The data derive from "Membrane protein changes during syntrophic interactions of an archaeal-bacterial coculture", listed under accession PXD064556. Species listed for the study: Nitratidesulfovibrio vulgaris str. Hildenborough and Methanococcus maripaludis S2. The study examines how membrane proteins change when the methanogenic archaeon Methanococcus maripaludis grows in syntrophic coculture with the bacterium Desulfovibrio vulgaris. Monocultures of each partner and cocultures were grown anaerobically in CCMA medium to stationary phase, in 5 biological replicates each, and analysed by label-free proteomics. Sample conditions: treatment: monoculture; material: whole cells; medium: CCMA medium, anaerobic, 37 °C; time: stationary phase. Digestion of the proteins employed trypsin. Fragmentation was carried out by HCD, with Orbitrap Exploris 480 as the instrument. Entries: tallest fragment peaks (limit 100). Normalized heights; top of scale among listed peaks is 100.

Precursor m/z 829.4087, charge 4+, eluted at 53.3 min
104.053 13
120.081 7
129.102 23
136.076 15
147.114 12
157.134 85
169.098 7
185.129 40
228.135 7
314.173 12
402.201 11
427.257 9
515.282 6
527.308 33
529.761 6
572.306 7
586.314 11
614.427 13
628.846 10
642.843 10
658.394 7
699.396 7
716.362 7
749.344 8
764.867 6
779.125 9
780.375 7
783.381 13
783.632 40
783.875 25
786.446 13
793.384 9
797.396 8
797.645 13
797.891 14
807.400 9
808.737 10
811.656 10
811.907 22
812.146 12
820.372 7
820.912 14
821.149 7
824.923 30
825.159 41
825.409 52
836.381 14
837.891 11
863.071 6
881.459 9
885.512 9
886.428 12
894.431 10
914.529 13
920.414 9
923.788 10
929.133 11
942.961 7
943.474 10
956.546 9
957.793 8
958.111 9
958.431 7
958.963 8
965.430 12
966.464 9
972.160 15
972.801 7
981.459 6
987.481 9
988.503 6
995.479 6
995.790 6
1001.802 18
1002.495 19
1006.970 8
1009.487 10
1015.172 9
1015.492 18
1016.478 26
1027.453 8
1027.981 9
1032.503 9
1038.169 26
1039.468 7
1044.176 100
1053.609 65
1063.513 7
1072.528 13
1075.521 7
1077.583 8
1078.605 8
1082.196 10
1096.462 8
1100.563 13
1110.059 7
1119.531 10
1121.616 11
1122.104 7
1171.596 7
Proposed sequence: ALSEEKRDELLNEIDEMIAYGQDGIALIK with a calcium ion in place of two protons (+37.947 Da); the site is not settled (0.90)
Species: Methanococcus maripaludis
Fragment annotation:
y27^3 1044.176
a2 157.134
precursor-NH3^4 M+1 825.409
precursor-NH3^4 825.159
b2 185.129
y27^4 M+1 783.632
y27^4 M+2 783.875
y1-H2O 129.102
y28^4 M+1 811.907
Y immonium 136.076
y25^3 972.160
M immonium 104.053
y19^2 1072.528
y27^4 783.381
y6 614.427
y9 914.529
y1 147.114
y23^3 886.428
y15^2 837.891
y24^3 929.133
y16^2 894.431
b19^2 1119.531
y28^4 811.656
b11^2 642.843
y26^3 1015.172
b17^2 1027.453
y17^2 958.963
y10 1077.583
y18-H2O^2 1006.970
y19-H2O^2 1063.513
b10 1171.596
y14^2 780.375
b9^2 529.761
b26^3 981.459